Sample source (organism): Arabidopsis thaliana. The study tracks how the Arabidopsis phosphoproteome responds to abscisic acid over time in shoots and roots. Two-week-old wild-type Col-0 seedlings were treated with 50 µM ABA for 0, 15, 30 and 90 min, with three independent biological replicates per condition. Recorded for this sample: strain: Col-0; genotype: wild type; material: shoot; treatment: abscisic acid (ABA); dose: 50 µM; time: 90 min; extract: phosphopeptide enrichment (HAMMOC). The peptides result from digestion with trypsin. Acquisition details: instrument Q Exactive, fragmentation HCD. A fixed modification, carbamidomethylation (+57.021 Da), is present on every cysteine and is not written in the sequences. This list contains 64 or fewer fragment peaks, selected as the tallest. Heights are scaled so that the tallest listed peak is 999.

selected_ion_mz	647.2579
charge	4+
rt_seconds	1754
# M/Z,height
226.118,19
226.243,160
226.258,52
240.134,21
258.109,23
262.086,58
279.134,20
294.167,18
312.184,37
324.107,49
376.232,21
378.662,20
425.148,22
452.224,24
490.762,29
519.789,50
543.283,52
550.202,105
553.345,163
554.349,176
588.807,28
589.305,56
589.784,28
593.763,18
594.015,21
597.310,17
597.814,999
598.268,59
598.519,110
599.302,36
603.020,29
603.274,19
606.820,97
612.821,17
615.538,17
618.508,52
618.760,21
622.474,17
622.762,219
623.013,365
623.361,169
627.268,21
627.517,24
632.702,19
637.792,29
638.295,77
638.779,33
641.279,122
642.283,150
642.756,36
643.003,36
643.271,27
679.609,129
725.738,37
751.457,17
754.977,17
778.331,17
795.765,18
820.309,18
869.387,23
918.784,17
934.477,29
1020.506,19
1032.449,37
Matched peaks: 312.184 (y5++), 324.107 (b2+), 376.232 (y6++), 452.224 (b4-H3PO4+), 519.789 (y9++), 550.202 (b4+), 612.821 (y11++), 622.762 (p-H3PO4++++), 623.013 (p-H3PO4++++ isotope), 623.361 (y5+), 632.702 (b10-H3PO4++), 642.756 (p-H2O++++), 643.003 (p-NH3++++), 679.609 (y17+++), 725.738 (b12-H3PO4++), 751.457 (y6+), 754.977 (y19+++)
Likeliest peptide: RS(+79.97)PEPHDS(+79.97)S(+79.97)EADSAEKPTHIR (prob. 90%)
Monoisotopic mass: 2584.9986 Da
Matched intensity: 30%
Cleavages seen: 6 of 20
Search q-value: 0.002
Neutral mass: 2585.002 Da
Residues the ladder does not order: R1-S2, P3-E4, P5-E10, A11-D12, S13-E15, P17-R21